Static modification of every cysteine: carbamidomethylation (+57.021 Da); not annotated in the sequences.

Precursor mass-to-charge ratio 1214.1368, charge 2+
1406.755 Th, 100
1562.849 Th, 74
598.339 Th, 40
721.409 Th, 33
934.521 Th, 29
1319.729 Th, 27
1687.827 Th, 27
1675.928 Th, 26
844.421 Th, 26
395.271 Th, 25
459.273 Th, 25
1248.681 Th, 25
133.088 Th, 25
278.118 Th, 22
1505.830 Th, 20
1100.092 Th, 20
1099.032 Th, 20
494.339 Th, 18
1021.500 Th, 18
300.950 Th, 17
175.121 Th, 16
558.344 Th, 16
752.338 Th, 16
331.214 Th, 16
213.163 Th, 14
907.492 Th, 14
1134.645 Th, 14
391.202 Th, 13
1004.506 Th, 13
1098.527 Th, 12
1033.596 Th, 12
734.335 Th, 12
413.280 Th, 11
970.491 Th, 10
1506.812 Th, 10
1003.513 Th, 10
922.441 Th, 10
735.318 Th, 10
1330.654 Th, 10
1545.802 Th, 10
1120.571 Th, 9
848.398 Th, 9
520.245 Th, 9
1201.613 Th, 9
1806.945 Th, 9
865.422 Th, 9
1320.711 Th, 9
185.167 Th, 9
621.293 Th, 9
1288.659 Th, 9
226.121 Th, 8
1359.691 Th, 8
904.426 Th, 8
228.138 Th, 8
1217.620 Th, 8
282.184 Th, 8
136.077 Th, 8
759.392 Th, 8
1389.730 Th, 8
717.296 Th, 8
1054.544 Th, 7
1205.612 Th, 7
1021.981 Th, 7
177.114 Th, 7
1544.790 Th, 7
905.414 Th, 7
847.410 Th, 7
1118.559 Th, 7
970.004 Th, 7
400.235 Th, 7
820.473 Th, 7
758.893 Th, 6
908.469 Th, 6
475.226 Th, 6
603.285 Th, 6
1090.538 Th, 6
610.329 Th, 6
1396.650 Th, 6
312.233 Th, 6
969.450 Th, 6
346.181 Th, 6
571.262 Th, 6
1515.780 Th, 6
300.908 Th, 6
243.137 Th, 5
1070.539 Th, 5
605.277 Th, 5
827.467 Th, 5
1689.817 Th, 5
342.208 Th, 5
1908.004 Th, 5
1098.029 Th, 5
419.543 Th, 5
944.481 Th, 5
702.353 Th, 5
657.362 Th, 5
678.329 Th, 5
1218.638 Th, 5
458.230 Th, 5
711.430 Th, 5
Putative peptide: YNLETMLGVSANTVNVYVQGVR
Confidence in the match: very high, 99%
Modifications: none
Chemical formula: C106H171N29O34S
Calculated monoisotopic mass: 2426.2264 Da
Error: +13.4 ppm
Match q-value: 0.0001
Protein: Asp23/Gls24 family envelope stress response protein (RAK27_17200, A0AAW9K868)
Position in protein: 95-116
Species: Carnobacterium maltaromaticum
Measured neutral mass: 2426.259 Da
Residues the ladder does not order: Y1-N2, G20-V21
Matched peaks: Y immonium = 136.077, y1 = 175.121, internal-NL = 228.138, internal-LE = 243.137, b2 = 278.118, y3 = 331.214, internal-TML = 346.181, b3 = 391.202, internal-NLET = 458.230, y4 = 459.273, internal-LETM = 475.226, b4 = 520.245, y5 = 558.344, b5-H2O = 603.285, b5 = 621.293, y6 = 721.409, b6-H2O = 734.335, b6-NH3 = 735.318, b6 = 752.338, y7 = 820.473, b7-H2O = 847.410, b7-NH3 = 848.398, b7 = 865.422, b8-H2O = 904.426, b8-NH3 = 905.414, b8 = 922.441, y8 = 934.521, b9-H2O = 1003.513, b9 = 1021.500, y9 = 1033.596, b10-H2O = 1090.538, y10 = 1134.645, parent-NH3(2+) = 1205.612, y11 = 1248.681, y12 = 1319.729, y13-NH3 = 1389.730, y13 = 1406.755, y14 = 1505.830, y15-NH3 = 1545.802, y15 = 1562.849, y16 = 1675.928, b16-NH3 = 1689.817, y17 = 1806.945, y18 = 1908.004

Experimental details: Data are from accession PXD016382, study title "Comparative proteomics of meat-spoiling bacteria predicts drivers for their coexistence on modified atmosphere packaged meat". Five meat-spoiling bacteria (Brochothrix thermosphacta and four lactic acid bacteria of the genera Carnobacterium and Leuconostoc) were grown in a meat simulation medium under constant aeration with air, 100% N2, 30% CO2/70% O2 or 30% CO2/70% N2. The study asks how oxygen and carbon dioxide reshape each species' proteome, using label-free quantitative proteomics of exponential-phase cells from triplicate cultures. Recorded for this sample: material: bacterial cells; medium: meat simulation medium; time: exponential growth phase. Proteolytic enzyme: trypsin. The instrument in this experiment was Q Exactive HF-X; ions were fragmented by HCD.